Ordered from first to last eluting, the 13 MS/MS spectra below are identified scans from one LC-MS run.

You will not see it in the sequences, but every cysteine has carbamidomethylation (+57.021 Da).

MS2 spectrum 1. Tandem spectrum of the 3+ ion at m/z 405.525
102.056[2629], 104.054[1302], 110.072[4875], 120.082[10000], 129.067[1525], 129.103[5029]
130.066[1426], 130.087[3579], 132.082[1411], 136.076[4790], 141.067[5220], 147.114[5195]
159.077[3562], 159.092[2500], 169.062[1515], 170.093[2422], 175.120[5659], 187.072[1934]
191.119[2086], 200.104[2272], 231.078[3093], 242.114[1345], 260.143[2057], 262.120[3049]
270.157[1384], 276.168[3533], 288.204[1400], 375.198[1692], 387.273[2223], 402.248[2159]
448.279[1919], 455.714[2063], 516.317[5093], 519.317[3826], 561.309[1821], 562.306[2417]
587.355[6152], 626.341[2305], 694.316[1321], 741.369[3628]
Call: GETWDSHQVR
Probability correct: 0.99
Other contenders: none
PTMs: none
Share of listed intensity explained: 28%
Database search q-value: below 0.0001
From protein: Mitochondrial intermediate peptidase (OCT1, Q59RK9)
Stretches of unproven order: G1-E2, T3-W4, Q8-V9
Marked peaks:
102.056[2629] (Imm-E), 104.054[1302] (?), 110.072[4875] (Imm-H), 120.082[10000] (?), 129.067[1525] (?), 129.103[5029] (?)
130.066[1426] (?), 130.087[3579] (?), 132.082[1411] (?), 136.076[4790] (?), 141.067[5220] (?), 147.114[5195] (?)
159.077[3562] (a2), 159.092[2500] (Imm-W), 169.062[1515] (b2-H2O), 170.093[2422] (?), 175.120[5659] (y1), 187.072[1934] (b2)
191.119[2086] (?), 200.104[2272] (?), 231.078[3093] (?), 242.114[1345] (?), 260.143[2057] (?), 262.120[3049] (?)
270.157[1384] (y4^2+), 276.168[3533] (?), 288.204[1400] (?), 375.198[1692] (?), 387.273[2223] (?), 402.248[2159] (y3)
448.279[1919] (?), 455.714[2063] (y7-NH3^2+), 516.317[5093] (?), 519.317[3826] (?), 561.309[1821] (?), 562.306[2417] (?)
587.355[6152] (?), 626.341[2305] (y5), 694.316[1321] (?), 741.369[3628] (y6)

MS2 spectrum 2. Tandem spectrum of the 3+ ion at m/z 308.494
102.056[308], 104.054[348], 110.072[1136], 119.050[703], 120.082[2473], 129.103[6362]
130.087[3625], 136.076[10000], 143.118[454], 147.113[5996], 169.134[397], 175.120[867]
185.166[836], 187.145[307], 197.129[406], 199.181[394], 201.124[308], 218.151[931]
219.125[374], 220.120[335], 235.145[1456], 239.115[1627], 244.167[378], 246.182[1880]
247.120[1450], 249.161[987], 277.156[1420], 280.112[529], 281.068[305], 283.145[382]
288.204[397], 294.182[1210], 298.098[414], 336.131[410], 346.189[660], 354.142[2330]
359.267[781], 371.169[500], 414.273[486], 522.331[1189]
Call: THDIYFK
Probability correct: 0.90
Other contenders: none
PTMs: none
Share of listed intensity explained: 66%
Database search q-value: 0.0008
From protein: Sphingosine N-acyltransferase (LAG1, Q5A879)
Stretches of unproven order: T1-H2, I4-Y5
Marked peaks:
102.056[308] (?), 104.054[348] (?), 110.072[1136] (Imm-H), 119.050[703] (?), 120.082[2473] (Imm-F), 129.103[6362] (y1-H2O)
130.087[3625] (y1-NH3), 136.076[10000] (Imm-Y), 143.118[454] (?), 147.113[5996] (y1), 169.134[397] (?), 175.120[867] (?)
185.166[836] (?), 187.145[307] (?), 197.129[406] (?), 199.181[394] (?), 201.124[308] (?), 218.151[931] (?)
219.125[374] (?), 220.120[335] (?), 235.145[1456] (?), 239.115[1627] (b2), 244.167[378] (?), 246.182[1880] (?)
247.120[1450] (?), 249.161[987] (?), 277.156[1420] (y2-NH3), 280.112[529] (?), 281.068[305] (?), 283.145[382] (?)
288.204[397] (?), 294.182[1210] (y2), 298.098[414] (?), 336.131[410] (b3-H2O), 346.189[660] (?), 354.142[2330] (b3)
359.267[781] (?), 371.169[500] (?), 414.273[486] (?), 522.331[1189] (?)

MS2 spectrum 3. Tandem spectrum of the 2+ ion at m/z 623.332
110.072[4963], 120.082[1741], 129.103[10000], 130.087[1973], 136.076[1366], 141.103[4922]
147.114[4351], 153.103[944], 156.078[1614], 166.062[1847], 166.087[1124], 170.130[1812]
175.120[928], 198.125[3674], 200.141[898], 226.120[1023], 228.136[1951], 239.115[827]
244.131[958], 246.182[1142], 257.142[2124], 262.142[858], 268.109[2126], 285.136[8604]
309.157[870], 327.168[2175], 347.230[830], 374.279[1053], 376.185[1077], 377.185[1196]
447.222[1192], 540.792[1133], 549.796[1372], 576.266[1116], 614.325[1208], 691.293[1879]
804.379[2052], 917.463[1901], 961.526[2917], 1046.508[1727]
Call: FHTEELDKVK
Probability correct: 0.99
Other contenders: none
PTMs: none
Share of listed intensity explained: 50%
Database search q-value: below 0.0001
From protein: Enhancer of translation termination 1 (ETT1, Q5A0J9)
Stretches of unproven order: T3-D7
Marked peaks:
110.072[4963] (Imm-H), 120.082[1741] (Imm-F), 129.103[10000] (y1-H2O), 130.087[1973] (y1-NH3), 136.076[1366] (?), 141.103[4922] (?)
147.114[4351] (y1), 153.103[944] (?), 156.078[1614] (?), 166.062[1847] (?), 166.087[1124] (?), 170.130[1812] (?)
175.120[928] (?), 198.125[3674] (?), 200.141[898] (?), 226.120[1023] (?), 228.136[1951] (?), 239.115[827] (?)
244.131[958] (?), 246.182[1142] (y2), 257.142[2124] (a2), 262.142[858] (?), 268.109[2126] (?), 285.136[8604] (b2)
309.157[870] (?), 327.168[2175] (?), 347.230[830] (?), 374.279[1053] (y3), 376.185[1077] (?), 377.185[1196] (?)
447.222[1192] (?), 540.792[1133] (y9-H2O^2+), 549.796[1372] (y9^2+), 576.266[1116] (?), 614.325[1208] (parent-H2O^2+), 691.293[1879] (?)
804.379[2052] (?), 917.463[1901] (?), 961.526[2917] (y8), 1046.508[1727] (?)

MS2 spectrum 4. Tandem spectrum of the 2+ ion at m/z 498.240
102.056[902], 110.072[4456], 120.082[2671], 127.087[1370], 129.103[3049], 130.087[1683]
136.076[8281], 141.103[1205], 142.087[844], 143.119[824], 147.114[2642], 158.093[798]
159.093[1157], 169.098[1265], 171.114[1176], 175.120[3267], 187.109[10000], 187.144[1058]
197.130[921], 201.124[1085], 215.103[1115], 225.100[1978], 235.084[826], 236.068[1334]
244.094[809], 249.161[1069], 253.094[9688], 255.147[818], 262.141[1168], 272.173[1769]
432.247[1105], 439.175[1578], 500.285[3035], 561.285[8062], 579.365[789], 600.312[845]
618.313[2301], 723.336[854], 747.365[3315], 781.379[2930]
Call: DVYGEGLDK
Probability correct: 0.99
Other contenders: none
PTMs: none
Share of listed intensity explained: 49%
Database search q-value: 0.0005
From protein: Phospholipase (PLD1, A0A1D8PF62)
Stretches of unproven order: D1-V2, G6-L7
Marked peaks:
102.056[902] (Imm-E), 110.072[4456] (?), 120.082[2671] (?), 127.087[1370] (?), 129.103[3049] (y1-H2O), 130.087[1683] (y1-NH3)
136.076[8281] (Imm-Y), 141.103[1205] (?), 142.087[844] (?), 143.119[824] (int. GL-CO), 147.114[2642] (y1), 158.093[798] (?)
159.093[1157] (?), 169.098[1265] (?), 171.114[1176] (int. GL), 175.120[3267] (?), 187.109[10000] (a2), 187.144[1058] (?)
197.130[921] (?), 201.124[1085] (?), 215.103[1115] (b2), 225.100[1978] (?), 235.084[826] (?), 236.068[1334] (?)
244.094[809] (int. GEG), 249.161[1069] (?), 253.094[9688] (?), 255.147[818] (?), 262.141[1168] (y2), 272.173[1769] (?)
432.247[1105] (y4), 439.175[1578] (?), 500.285[3035] (?), 561.285[8062] (y5), 579.365[789] (?), 600.312[845] (?)
618.313[2301] (y6), 723.336[854] (?), 747.365[3315] (?), 781.379[2930] (y7)

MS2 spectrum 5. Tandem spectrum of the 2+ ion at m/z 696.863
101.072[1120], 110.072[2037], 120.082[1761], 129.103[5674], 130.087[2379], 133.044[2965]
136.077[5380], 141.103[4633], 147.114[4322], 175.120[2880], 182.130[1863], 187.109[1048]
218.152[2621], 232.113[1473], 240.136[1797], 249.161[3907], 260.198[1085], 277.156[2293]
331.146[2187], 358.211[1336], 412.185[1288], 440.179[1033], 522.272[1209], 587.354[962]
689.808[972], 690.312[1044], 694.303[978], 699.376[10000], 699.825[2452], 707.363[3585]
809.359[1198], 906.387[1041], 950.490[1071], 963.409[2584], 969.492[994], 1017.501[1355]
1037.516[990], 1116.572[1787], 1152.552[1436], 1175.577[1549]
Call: YLVGNDRIEDAK
Probability correct: 0.90
Other contenders: none
PTMs: none
Share of listed intensity explained: 36%
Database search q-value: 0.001
From protein: Hgt8p (HGT8, A0A1D8PG82)
Stretches of unproven order: Y1-L2, G4-D10
Marked peaks:
101.072[1120] (?), 110.072[2037] (?), 120.082[1761] (?), 129.103[5674] (y1-H2O), 130.087[2379] (y1-NH3), 133.044[2965] (?)
136.077[5380] (Imm-Y), 141.103[4633] (?), 147.114[4322] (y1), 175.120[2880] (?), 182.130[1863] (?), 187.109[1048] (?)
218.152[2621] (y2), 232.113[1473] (?), 240.136[1797] (?), 249.161[3907] (a2), 260.198[1085] (?), 277.156[2293] (b2)
331.146[2187] (?), 358.211[1336] (b3-H2O), 412.185[1288] (?), 440.179[1033] (?), 522.272[1209] (?), 587.354[962] (?)
689.808[972] (?), 690.312[1044] (?), 694.303[978] (?), 699.376[10000] (?), 699.825[2452] (?), 707.363[3585] (?)
809.359[1198] (?), 906.387[1041] (?), 950.490[1071] (?), 963.409[2584] (?), 969.492[994] (?), 1017.501[1355] (y9)
1037.516[990] (?), 1116.572[1787] (y10), 1152.552[1436] (?), 1175.577[1549] (b10)

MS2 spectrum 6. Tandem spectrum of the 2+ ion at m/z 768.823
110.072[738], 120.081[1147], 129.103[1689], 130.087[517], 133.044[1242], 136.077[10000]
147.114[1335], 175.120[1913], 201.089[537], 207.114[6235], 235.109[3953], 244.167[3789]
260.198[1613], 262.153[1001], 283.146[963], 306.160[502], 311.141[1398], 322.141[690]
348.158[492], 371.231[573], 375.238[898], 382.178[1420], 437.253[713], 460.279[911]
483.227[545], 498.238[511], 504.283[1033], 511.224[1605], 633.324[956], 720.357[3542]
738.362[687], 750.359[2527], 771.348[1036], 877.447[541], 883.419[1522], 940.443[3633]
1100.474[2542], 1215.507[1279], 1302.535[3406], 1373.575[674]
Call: YASDCGYSEELSR
Probability correct: 0.99
Other contenders: none
PTMs: only the fixed ones
Share of listed intensity explained: 63%
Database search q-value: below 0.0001
From protein: CAAX prenyl protease (STE24, A0A1D8PL01)
Stretches of unproven order: none
Marked peaks:
110.072[738] (?), 120.081[1147] (?), 129.103[1689] (?), 130.087[517] (?), 133.044[1242] (Imm-C(cam)), 136.077[10000] (Imm-Y)
147.114[1335] (?), 175.120[1913] (y1), 201.089[537] (?), 207.114[6235] (a2), 235.109[3953] (b2), 244.167[3789] (?)
260.198[1613] (?), 262.153[1001] (y2), 283.146[963] (?), 306.160[502] (?), 311.141[1398] (?), 322.141[690] (b3)
348.158[492] (?), 371.231[573] (?), 375.238[898] (y3), 382.178[1420] (?), 437.253[713] (?), 460.279[911] (?)
483.227[545] (?), 498.238[511] (?), 504.283[1033] (y4), 511.224[1605] (?), 633.324[956] (y5), 720.357[3542] (y6)
738.362[687] (?), 750.359[2527] (?), 771.348[1036] (?), 877.447[541] (?), 883.419[1522] (y7), 940.443[3633] (y8)
1100.474[2542] (y9), 1215.507[1279] (y10), 1302.535[3406] (y11), 1373.575[674] (y12)

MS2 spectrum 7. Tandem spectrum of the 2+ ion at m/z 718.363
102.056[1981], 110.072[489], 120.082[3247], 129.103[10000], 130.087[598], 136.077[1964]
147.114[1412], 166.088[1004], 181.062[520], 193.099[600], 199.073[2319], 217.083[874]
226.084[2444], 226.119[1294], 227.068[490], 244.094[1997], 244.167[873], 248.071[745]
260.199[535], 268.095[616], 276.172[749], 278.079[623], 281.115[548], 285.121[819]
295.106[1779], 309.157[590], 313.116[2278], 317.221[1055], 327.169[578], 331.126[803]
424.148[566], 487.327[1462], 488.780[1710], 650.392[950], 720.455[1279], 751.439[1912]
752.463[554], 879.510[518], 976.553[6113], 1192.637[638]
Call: ENSEPQTYGLGIK
Probability correct: 0.99
Other contenders: none
PTMs: none
Share of listed intensity explained: 74%
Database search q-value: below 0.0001
From protein: Electron transfer flavoprotein-ubiquinone oxidoreductase (CAALFM_C501960CA, A0A1D8PNB3)
Stretches of unproven order: E1-N2, P5-Q6, G9-L10
Marked peaks:
102.056[1981] (a1), 110.072[489] (?), 120.082[3247] (?), 129.103[10000] (y1-H2O), 130.087[598] (y1-NH3), 136.077[1964] (Imm-Y)
147.114[1412] (y1), 166.088[1004] (?), 181.062[520] (?), 193.099[600] (?), 199.073[2319] (int. SE-H2O), 217.083[874] (int. SE)
226.084[2444] (b2-H2O), 226.119[1294] (int. PQ), 227.068[490] (b2-NH3), 244.094[1997] (b2), 244.167[873] (?), 248.071[745] (?)
260.199[535] (y2), 268.095[616] (?), 276.172[749] (?), 278.079[623] (?), 281.115[548] (?), 285.121[819] (?)
295.106[1779] (?), 309.157[590] (int. PQT-H2O), 313.116[2278] (b3-H2O), 317.221[1055] (y3), 327.169[578] (int. PQT), 331.126[803] (b3)
424.148[566] (?), 487.327[1462] (y5), 488.780[1710] (y9^2+), 650.392[950] (y6), 720.455[1279] (?), 751.439[1912] (y7)
752.463[554] (?), 879.510[518] (?), 976.553[6113] (y9), 1192.637[638] (y11)

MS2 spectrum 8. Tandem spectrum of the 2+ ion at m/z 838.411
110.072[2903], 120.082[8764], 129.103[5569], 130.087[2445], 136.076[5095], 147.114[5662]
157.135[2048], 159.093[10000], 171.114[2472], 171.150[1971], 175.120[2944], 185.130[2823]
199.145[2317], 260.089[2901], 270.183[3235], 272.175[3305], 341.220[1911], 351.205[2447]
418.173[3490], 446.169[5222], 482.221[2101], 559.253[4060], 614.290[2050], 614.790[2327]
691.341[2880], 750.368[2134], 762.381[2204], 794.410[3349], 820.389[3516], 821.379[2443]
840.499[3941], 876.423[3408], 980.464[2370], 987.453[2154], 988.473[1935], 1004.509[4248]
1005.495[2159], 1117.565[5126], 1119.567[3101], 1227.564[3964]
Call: SGDWIIQNAGNSQASK
Probability correct: 0.90
Other contenders: none
PTMs: none
Share of listed intensity explained: 40%
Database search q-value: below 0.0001
From protein: enoyl-[acyl-carrier-protein] reductase (MRF1, Q59TU5)
Stretches of unproven order: S1-D3, I6-Q7, G10-S15
Marked peaks:
110.072[2903] (?), 120.082[8764] (?), 129.103[5569] (y1-H2O), 130.087[2445] (y1-NH3), 136.076[5095] (?), 147.114[5662] (y1)
157.135[2048] (?), 159.093[10000] (Imm-W), 171.114[2472] (?), 171.150[1971] (?), 175.120[2944] (?), 185.130[2823] (?)
199.145[2317] (?), 260.089[2901] (b3), 270.183[3235] (?), 272.175[3305] (?), 341.220[1911] (?), 351.205[2447] (?)
418.173[3490] (a4), 446.169[5222] (b4), 482.221[2101] (?), 559.253[4060] (b5), 614.290[2050] (?), 614.790[2327] (?)
691.341[2880] (y7), 750.368[2134] (?), 762.381[2204] (y8), 794.410[3349] (?), 820.389[3516] (?), 821.379[2443] (?)
840.499[3941] (?), 876.423[3408] (y9), 980.464[2370] (?), 987.453[2154] (y10-NH3), 988.473[1935] (?), 1004.509[4248] (?)
1005.495[2159] (?), 1117.565[5126] (y11), 1119.567[3101] (?), 1227.564[3964] (?)

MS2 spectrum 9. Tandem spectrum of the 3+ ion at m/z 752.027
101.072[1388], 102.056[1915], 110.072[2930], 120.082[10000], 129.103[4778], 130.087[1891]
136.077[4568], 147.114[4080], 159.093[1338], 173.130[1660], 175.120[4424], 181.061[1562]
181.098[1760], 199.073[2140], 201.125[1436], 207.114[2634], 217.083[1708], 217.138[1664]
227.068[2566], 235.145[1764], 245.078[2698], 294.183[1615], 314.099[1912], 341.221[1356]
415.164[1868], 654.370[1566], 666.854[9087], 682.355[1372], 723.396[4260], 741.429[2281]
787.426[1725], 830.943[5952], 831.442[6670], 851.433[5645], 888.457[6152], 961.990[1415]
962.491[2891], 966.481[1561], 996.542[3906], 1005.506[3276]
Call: EDSFDSQLPIRDPQQWHR
Probability correct: 0.99
Other contenders: none
PTMs: none
Share of listed intensity explained: 63%
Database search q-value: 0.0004
From protein: Vacuolar transporter chaperone (VTC3, A0A1D8PSJ6)
Stretches of unproven order: E1-D2, P9-D12, P13-H17
Marked peaks:
101.072[1388] (Imm-Q), 102.056[1915] (a1), 110.072[2930] (Imm-H), 120.082[10000] (Imm-F), 129.103[4778] (?), 130.087[1891] (?)
136.077[4568] (?), 147.114[4080] (?), 159.093[1338] (Imm-W), 173.130[1660] (?), 175.120[4424] (y1), 181.061[1562] (?)
181.098[1760] (?), 199.073[2140] (?), 201.125[1436] (?), 207.114[2634] (?), 217.083[1708] (a2), 217.138[1664] (?)
227.068[2566] (b2-H2O), 235.145[1764] (?), 245.078[2698] (b2), 294.183[1615] (?), 314.099[1912] (b3-H2O), 341.221[1356] (?)
415.164[1868] (?), 654.370[1566] (?), 666.854[9087] (y10^2+), 682.355[1372] (?), 723.396[4260] (y11^2+), 741.429[2281] (?)
787.426[1725] (y12^2+), 830.943[5952] (y13^2+), 831.442[6670] (y13^2+ isotope), 851.433[5645] (y6), 888.457[6152] (y14^2+), 961.990[1415] (y15^2+)
962.491[2891] (y15^2+ isotope), 966.481[1561] (?), 996.542[3906] (?), 1005.506[3276] (y16^2+)

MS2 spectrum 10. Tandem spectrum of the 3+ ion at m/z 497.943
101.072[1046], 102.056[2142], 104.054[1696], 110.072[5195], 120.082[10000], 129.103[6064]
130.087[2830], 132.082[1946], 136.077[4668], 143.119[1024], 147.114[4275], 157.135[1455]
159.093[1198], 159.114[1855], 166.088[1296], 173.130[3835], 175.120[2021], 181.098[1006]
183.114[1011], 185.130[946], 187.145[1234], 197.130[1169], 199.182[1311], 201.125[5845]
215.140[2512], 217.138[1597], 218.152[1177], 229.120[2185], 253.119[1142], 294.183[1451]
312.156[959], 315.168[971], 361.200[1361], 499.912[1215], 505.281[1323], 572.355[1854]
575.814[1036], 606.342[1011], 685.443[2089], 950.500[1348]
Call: VEISIDDKNFLAK
Probability correct: 0.90
Other contenders: none
PTMs: none
Share of listed intensity explained: 42%
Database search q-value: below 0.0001
From protein: V-type proton ATPase subunit E (VMA4, O94072)
Stretches of unproven order: V1-E2, S4-I5, D6-L11
Marked peaks:
101.072[1046] (?), 102.056[2142] (Imm-E), 104.054[1696] (?), 110.072[5195] (?), 120.082[10000] (Imm-F), 129.103[6064] (y1-H2O)
130.087[2830] (y1-NH3), 132.082[1946] (?), 136.077[4668] (?), 143.119[1024] (?), 147.114[4275] (y1), 157.135[1455] (?)
159.093[1198] (?), 159.114[1855] (?), 166.088[1296] (?), 173.130[3835] (?), 175.120[2021] (?), 181.098[1006] (?)
183.114[1011] (?), 185.130[946] (?), 187.145[1234] (?), 197.130[1169] (?), 199.182[1311] (?), 201.125[5845] (a2)
215.140[2512] (?), 217.138[1597] (?), 218.152[1177] (y2), 229.120[2185] (b2), 253.119[1142] (?), 294.183[1451] (?)
312.156[959] (?), 315.168[971] (?), 361.200[1361] (?), 499.912[1215] (?), 505.281[1323] (?), 572.355[1854] (?)
575.814[1036] (y10^2+), 606.342[1011] (?), 685.443[2089] (?), 950.500[1348] (y8)

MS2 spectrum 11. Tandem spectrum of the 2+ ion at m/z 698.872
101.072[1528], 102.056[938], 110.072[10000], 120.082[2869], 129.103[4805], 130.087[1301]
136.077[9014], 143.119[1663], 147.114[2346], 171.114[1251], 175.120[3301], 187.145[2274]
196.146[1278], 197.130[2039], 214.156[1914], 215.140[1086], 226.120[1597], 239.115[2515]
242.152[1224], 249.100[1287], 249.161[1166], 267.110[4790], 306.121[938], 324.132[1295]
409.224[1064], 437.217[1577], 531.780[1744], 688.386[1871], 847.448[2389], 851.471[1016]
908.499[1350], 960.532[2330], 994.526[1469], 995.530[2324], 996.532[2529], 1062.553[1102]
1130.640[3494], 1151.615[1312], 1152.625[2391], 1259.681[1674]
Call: HEGILGAFSGVGPR
Probability correct: 0.90
Other contenders: none
PTMs: none
Share of listed intensity explained: 48%
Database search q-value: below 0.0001
From protein: Mitochondrial thiamine pyrophosphate carrier 1 (CAALFM_C400820WA, Q59SL4)
Stretches of unproven order: G6-P13
Marked peaks:
101.072[1528] (?), 102.056[938] (Imm-E), 110.072[10000] (Imm-H), 120.082[2869] (Imm-F), 129.103[4805] (?), 130.087[1301] (?)
136.077[9014] (?), 143.119[1663] (int. GI-CO), 147.114[2346] (?), 171.114[1251] (int. GI), 175.120[3301] (y1), 187.145[2274] (?)
196.146[1278] (?), 197.130[2039] (?), 214.156[1914] (?), 215.140[1086] (?), 226.120[1597] (?), 239.115[2515] (a2)
242.152[1224] (int. LGA), 249.100[1287] (b2-H2O), 249.161[1166] (?), 267.110[4790] (b2), 306.121[938] (b3-H2O), 324.132[1295] (b3)
409.224[1064] (a4), 437.217[1577] (b4), 531.780[1744] (?), 688.386[1871] (?), 847.448[2389] (y9), 851.471[1016] (?)
908.499[1350] (?), 960.532[2330] (y10), 994.526[1469] (?), 995.530[2324] (?), 996.532[2529] (?), 1062.553[1102] (?)
1130.640[3494] (y12), 1151.615[1312] (?), 1152.625[2391] (?), 1259.681[1674] (y13)

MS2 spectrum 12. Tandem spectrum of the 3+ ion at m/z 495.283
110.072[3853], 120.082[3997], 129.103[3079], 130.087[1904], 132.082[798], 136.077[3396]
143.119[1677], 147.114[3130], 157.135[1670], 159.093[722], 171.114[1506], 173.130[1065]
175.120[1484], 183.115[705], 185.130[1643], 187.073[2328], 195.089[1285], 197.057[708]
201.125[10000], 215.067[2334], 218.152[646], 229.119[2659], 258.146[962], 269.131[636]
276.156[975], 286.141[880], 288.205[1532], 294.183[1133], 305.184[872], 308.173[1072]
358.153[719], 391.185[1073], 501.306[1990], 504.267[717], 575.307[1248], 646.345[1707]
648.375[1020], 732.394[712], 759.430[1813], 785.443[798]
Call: LGLTSNIHFPVSAK
Probability correct: 0.99
Other contenders: none
PTMs: none
Share of listed intensity explained: 50%
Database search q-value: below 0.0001
From protein: AP-3 complex subunit delta (APL5, A0A1D8PJJ8)
Stretches of unproven order: L1-G2, L3-I7, P10-V11
Marked peaks:
110.072[3853] (Imm-H), 120.082[3997] (Imm-F), 129.103[3079] (y1-H2O), 130.087[1904] (y1-NH3), 132.082[798] (?), 136.077[3396] (?)
143.119[1677] (a2), 147.114[3130] (y1), 157.135[1670] (?), 159.093[722] (?), 171.114[1506] (b2), 173.130[1065] (?)
175.120[1484] (?), 183.115[705] (?), 185.130[1643] (?), 187.073[2328] (?), 195.089[1285] (?), 197.057[708] (?)
201.125[10000] (y2-NH3), 215.067[2334] (?), 218.152[646] (y2), 229.119[2659] (?), 258.146[962] (int. VSA), 269.131[636] (?)
276.156[975] (?), 286.141[880] (?), 288.205[1532] (?), 294.183[1133] (?), 305.184[872] (y3), 308.173[1072] (?)
358.153[719] (?), 391.185[1073] (?), 501.306[1990] (y5), 504.267[717] (?), 575.307[1248] (?), 646.345[1707] (?)
648.375[1020] (y6), 732.394[712] (?), 759.430[1813] (?), 785.443[798] (y7)
Likely interfering peptide: DILAAIDEK (2+, m/z 494.27): 229.12 is b2 | 276.16 is y2 | 391.19 is y3 | 504.27 is y4 | 575.31 is y5 | 646.35 is y6 | 759.43 is y7

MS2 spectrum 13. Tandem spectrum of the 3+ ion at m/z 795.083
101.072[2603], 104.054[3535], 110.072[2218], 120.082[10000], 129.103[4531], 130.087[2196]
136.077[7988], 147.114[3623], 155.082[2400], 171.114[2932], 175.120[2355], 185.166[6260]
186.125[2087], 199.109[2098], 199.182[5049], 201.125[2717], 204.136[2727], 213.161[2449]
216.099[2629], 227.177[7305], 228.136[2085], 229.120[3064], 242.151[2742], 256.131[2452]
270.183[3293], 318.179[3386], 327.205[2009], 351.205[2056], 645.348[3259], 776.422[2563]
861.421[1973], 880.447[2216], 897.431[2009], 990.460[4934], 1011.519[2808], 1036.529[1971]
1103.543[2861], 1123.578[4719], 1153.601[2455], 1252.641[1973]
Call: TPGVYYLRPPIDPYATLDFGK
Probability correct: 0.90
Other contenders: none
PTMs: none
Share of listed intensity explained: 36%
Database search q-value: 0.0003
From protein: Lysophospholipase NTE1 (NTE1, Q5A368)
Stretches of unproven order: T1-P2, V4-D12, P13-D18
Marked peaks:
101.072[2603] (?), 104.054[3535] (?), 110.072[2218] (?), 120.082[10000] (Imm-F), 129.103[4531] (y1-H2O), 130.087[2196] (y1-NH3)
136.077[7988] (Imm-Y), 147.114[3623] (y1), 155.082[2400] (?), 171.114[2932] (a2), 175.120[2355] (?), 185.166[6260] (?)
186.125[2087] (y2-H2O), 199.109[2098] (b2), 199.182[5049] (?), 201.125[2717] (?), 204.136[2727] (y2), 213.161[2449] (?)
216.099[2629] (?), 227.177[7305] (?), 228.136[2085] (a3), 229.120[3064] (?), 242.151[2742] (?), 256.131[2452] (b3)
270.183[3293] (?), 318.179[3386] (?), 327.205[2009] (?), 351.205[2056] (y3), 645.348[3259] (?), 776.422[2563] (?)
861.421[1973] (?), 880.447[2216] (?), 897.431[2009] (?), 990.460[4934] (?), 1011.519[2808] (y9), 1036.529[1971] (?)
1103.543[2861] (?), 1123.578[4719] (?), 1153.601[2455] (?), 1252.641[1973] (?)
Likely interfering peptide: ARDEELFELMGENAEEVVGGGK (3+, m/z 793.71): 318.18 is y4 | 861.42 is b7 | 990.46 is b8 | 1103.54 is b9

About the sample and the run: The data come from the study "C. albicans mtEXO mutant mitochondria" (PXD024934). Biological source: Candida albicans. Protease for the digest: trypsin. Fragmentation: HCD; instrument: LTQ Orbitrap Elite.